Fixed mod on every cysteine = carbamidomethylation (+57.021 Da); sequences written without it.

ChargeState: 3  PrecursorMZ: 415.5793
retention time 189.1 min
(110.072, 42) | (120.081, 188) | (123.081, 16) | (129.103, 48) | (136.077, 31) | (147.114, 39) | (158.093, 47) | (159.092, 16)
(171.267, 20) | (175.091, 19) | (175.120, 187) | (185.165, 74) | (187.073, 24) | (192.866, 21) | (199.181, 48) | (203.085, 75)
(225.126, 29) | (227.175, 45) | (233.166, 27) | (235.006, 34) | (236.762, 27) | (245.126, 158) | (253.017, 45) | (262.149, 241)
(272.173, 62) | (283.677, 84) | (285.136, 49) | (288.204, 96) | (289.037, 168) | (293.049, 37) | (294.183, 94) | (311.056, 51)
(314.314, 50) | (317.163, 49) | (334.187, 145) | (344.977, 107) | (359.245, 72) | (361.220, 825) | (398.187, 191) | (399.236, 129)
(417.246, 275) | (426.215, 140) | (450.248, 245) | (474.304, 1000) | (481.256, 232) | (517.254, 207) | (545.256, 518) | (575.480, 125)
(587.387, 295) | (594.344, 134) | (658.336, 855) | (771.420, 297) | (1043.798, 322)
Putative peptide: M[+15.9949]IHFLLLVSR 99%
Modified residues: oxidation on M1
Chemical formula: C58H97N15O13S
Precursor error: +4.0 ppm
Cleavages seen: 7 of 9
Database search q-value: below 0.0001
Species: Toxoplasma gondii
Neutral mass: 1243.716 Da
Residues the ladder does not order: M1-H3
Annotation:
110.072 → imm. H
120.081 → imm. F
158.093 → y(1)-NH3+
175.120 → y(1)+
199.181 → int(LL-CO)
227.175 → int(LL)
245.126 → y(2)-NH3+
262.149 → y(2)+
285.136 → int(HF)
334.187 → b(3)-CH4SO+
361.220 → y(3)+
398.187 → b(3)+
474.304 → y(4)+
481.256 → b(4)-CH4SO+
545.256 → b(4)+
587.387 → y(5)+
594.344 → b(5)-CH4SO+
658.336 → b(5)+
771.420 → b(6)+

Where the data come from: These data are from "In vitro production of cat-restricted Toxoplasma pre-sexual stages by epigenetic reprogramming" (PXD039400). Organisms in this study: Homo sapiens and Toxoplasma gondii RH. Conditions of this sample: strain: RH AP2XII-1 mAID / AP2XI-2 mAID; material: infected human foreskin fibroblast cells; genotype: AP2XII-1 and AP2XI-2 conditional double knockdown (auxin-inducible degron); treatment: indole-3-acetic acid (AP2 depletion); time: 48 h; medium: DMEM with 10% fetal bovine serum. The peptides result from digestion with trypsin. Spectrometer: Q Exactive HF.